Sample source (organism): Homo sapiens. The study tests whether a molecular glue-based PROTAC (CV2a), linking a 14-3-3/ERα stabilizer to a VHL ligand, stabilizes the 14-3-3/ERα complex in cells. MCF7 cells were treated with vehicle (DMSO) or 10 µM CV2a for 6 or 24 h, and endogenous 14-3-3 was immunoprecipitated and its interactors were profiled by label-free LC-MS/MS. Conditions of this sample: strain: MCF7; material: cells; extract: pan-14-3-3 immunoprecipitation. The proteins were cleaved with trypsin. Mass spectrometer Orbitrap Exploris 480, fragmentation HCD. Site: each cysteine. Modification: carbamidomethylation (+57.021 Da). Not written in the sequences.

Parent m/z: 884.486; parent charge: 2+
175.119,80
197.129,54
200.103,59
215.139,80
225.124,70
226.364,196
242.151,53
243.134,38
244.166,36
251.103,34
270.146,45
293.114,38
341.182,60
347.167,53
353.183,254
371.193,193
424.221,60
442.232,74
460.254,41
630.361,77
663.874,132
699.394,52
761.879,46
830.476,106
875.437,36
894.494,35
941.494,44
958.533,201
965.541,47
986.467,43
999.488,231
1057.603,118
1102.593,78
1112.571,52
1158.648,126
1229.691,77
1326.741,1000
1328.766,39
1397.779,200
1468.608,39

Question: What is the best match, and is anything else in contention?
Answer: ELQAPATVQSLGLLGDR
Certainty: very high, 99%
Also possible: none

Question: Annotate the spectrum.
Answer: 175.119: y1, 347.167: y3, 460.254: y4, 630.361: y6, 830.476: y8, 958.533: y9, 1057.603: y10, 1158.648: y11, 1229.691: y12, 1326.741: y13, 663.874: y13^2, 1397.779: y14, 699.394: y14^2, 243.134: b2, 371.193: b3, 442.232: b4, 225.124: b2-H2O, 353.183: b3-H2O, 424.221: b4-H2O, 215.139: a2, 200.103: QA internal, 242.151: LQ internal, 270.146: PAT internal, 341.182: APAT internal

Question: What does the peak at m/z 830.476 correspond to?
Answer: m/z 830.476 is assigned as y8, that is, the last 8 residues (SLGLLGDR), charge 1+.

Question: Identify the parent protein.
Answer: Serine/threonine-protein kinase MRCK gamma (CDC42BPG, Q6DT37), residues 1221 to 1237.